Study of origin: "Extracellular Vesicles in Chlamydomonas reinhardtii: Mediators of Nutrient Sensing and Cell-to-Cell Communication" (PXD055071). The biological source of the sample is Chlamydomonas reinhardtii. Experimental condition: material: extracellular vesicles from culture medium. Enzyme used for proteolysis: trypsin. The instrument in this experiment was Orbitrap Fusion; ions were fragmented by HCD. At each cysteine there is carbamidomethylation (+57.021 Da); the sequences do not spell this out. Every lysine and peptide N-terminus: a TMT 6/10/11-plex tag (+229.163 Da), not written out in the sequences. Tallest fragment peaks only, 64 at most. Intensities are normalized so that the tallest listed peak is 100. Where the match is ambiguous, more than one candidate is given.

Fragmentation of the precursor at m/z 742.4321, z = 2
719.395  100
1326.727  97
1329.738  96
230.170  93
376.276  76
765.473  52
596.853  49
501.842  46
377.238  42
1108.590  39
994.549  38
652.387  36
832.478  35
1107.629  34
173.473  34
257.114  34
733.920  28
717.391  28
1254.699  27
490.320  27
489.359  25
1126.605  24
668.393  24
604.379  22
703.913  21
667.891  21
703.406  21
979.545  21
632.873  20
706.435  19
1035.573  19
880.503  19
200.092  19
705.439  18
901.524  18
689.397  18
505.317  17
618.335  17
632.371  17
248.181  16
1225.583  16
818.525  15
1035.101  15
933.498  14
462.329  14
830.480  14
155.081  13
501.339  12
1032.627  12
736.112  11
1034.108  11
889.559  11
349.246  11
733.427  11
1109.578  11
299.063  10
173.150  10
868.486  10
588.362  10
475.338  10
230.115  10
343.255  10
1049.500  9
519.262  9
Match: FINDIFEK, probability 99%
PTMs: only the fixed ones; Chemical formula: C65[13C]8H112N12[15N]2O18; Precursor error: +0.6 ppm; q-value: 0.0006; Cleavage: one end was not made by the enzyme
Peak labels: {"719.395": "b4", "230.170": "whole tag", "376.276": "y1", "765.473": "y4", "377.238": "b1", "1108.590": "b7", "994.549": "y6", "652.387": "y3", "832.478": "b5", "1107.629": "y7", "733.920": "precursor-NH3++", "490.320": "b2", "979.545": "b6", "880.503": "y5", "505.317": "y2", "462.329": "a2", "349.246": "a1", "733.427": "precursor-H2O++"}